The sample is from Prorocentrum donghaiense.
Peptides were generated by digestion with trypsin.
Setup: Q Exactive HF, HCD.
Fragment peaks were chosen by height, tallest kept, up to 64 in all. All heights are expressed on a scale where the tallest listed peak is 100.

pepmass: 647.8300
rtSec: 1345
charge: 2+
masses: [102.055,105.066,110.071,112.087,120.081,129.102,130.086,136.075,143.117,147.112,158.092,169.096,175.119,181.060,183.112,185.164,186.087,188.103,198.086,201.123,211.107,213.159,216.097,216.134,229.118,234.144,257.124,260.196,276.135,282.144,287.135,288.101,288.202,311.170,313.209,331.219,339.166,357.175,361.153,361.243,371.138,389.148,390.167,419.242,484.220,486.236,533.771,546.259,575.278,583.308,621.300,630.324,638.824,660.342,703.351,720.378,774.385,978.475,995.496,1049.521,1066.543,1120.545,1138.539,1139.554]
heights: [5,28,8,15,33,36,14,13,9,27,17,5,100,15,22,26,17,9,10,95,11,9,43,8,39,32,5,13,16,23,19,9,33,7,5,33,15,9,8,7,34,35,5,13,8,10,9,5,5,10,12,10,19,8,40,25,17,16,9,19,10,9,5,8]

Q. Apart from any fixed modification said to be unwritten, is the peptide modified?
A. No, nothing to report.

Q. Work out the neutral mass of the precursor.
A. A neutral mass of 1293.645 Da follows from (m/z − 1.00728) × 2.

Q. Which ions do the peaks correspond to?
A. y1 +R = 175.119, y2 +R = 331.219, y5 +PYE = 720.378, y8 +GFA = 995.496, y9 +A = 1066.543, y9²⁺ = 533.771, y10²⁺ +V = 583.308, b2 +EV = 229.118, b4 +AG = 357.175, b6 +FA = 575.278, b10 = 1120.545, y1-NH3 = 158.092, y2-H2O = 313.209, y5-NH3 = 703.351, y6-NH3 = 774.385, y8-NH3 = 978.475, y9-NH3 = 1049.521, b2-H2O = 211.107, b3-H2O = 282.144, b4-H2O = 339.166, b5-H2O = 486.236, a1 = 102.055, a2 = 201.123, prec-H2O²⁺ = 638.824, internal AP = 169.096, internal AGF = 276.135, internal PYE = 390.167, Imm-R-NH3 = 112.087, Imm-F = 120.081, Imm-Y = 136.075

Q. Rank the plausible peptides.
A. EVAGFAPYERR
Confidence in the match: 99%
Also possible: none close

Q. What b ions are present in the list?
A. b2, b4, b6 and b10.

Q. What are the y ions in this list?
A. y1, y2, y5, y8, y9 and y10.

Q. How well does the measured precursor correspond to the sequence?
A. The error is -0.9 ppm, given a calculated m/z of 647.8306.

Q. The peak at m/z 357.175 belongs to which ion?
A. The signal at m/z 357.175 is annotated b4: the first 4 residues (EVAG), charge 1+.